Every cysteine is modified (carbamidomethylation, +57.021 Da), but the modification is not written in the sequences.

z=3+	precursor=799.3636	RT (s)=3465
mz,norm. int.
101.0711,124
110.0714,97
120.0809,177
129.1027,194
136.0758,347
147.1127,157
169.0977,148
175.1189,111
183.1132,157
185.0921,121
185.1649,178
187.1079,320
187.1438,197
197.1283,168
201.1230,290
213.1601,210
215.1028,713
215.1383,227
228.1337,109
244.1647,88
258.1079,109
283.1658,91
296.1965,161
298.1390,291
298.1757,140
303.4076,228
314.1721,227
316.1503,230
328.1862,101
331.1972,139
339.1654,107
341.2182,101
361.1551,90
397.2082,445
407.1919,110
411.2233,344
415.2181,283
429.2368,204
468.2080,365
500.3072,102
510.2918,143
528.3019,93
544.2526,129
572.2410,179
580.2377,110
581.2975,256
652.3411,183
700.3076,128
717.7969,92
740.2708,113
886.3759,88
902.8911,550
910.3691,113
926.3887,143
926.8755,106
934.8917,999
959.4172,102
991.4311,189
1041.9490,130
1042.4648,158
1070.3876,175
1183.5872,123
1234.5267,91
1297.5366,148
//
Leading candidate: VDVTLPSSYHGAVCGLCGNM(ox)DK (0.99)
Mods: oxidation on M20
Precursor error: +3.5 ppm
Intensity explained: 65%
From protein: Mucin-2 (Fcgbp, E9Q9C6)
Residues the ladder does not order: V1-D2, S7-Y9, G11-V13, G15-L16, G18-D21
What each peak is: [(110.0714, "H immonium"), (129.1027, "y_1-H2O"), (136.0758, "Y immonium"), (147.1127, "y_1"), (183.1132, "internal VT-H2O"), (185.0921, "internal PS"), (187.1079, "a_2"), (187.1438, "internal TL-CO"), (197.1283, "internal TL-H2O"), (201.1230, "internal VT"), (215.1028, "b_2"), (215.1383, "internal TL"), (228.1337, "internal GAV"), (298.1390, "internal DVT-H2O"), (298.1757, "internal LPS"), (314.1721, "b_3"), (316.1503, "internal DVT"), (397.2082, "b_4-H2O"), (415.2181, "b_4"), (429.2368, "internal DVTL"), (500.3072, "a_5"), (510.2918, "b_5-H2O"), (528.3019, "b_5"), (580.2377, "y_5"), (717.7969, "y_13^2+"), (740.2708, "y_6"), (886.3759, "y_16^2+"), (902.8911, "y_17-CH4SO^2+"), (910.3691, "y_8"), (926.3887, "y_17-NH3^2+"), (934.8917, "y_17^2+"), (991.4311, "y_18^2+"), (1041.9490, "y_19^2+"), (1070.3876, "y_9"), (1297.5366, "y_12")]

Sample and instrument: Species listed for the study: Homo sapiens and Mus musculus. Peptides were produced with trypsin as the protease. Fragmentation was carried out by HCD.